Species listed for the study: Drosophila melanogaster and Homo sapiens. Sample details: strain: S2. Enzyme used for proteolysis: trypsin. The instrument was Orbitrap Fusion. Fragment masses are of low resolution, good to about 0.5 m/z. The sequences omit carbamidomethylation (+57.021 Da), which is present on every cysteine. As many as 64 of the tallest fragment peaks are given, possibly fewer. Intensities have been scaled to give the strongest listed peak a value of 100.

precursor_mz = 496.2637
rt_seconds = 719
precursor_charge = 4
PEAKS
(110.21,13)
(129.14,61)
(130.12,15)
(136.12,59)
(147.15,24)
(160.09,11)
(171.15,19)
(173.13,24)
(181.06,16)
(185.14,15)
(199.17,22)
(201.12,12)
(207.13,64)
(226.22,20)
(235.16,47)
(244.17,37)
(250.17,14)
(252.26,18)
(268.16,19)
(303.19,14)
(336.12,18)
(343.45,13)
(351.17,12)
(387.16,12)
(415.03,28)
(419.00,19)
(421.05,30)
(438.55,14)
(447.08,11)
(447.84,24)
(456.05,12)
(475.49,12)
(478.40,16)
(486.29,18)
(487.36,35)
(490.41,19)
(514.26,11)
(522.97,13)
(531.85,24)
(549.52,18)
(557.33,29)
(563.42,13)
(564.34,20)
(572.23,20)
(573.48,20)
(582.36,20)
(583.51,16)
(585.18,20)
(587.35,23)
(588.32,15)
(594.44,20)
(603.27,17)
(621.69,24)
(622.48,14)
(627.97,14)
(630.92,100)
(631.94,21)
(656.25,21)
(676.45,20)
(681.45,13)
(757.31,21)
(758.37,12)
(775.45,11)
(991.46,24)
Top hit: AYTPSTTPTAPHTVAGGKPK
Confidence in the match: firm
Also possible: nothing close
Modifications: none | Elemental formula: C88H140N24O28 | Monoisotopic mass: 1981.0269 Da | Error: -0.6 ppm | Intensity explained: 51% | Cleavages seen: 13 of 19 | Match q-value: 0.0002 | Measured neutral mass: 1981.026 Da | Order not fixed by the main ion series: A1-Y2, S5-T6, A10-H12, G16-K18
Interpreted peaks: {"y1": 147.15, "y2": 244.17, "y5": 486.29, "y6": 557.33, "y7": 656.25, "y8": 757.31, "y11++": 531.85, "y12++": 582.36, "y13++": 630.92, "y13+++": 421.05, "y14++": 681.45, "y16++": 775.45, "b2": 235.16, "b3": 336.12, "y1-H2O": 129.14, "y2-H2O": 226.22, "b6-H2O": 603.27, "a2": 207.13, "b10-H2O++ or y10-H2O++": 487.36, "b10 or y10": 991.46, "Imm-H": 110.21, "Imm-Y": 136.12, "y8 13C": 758.37}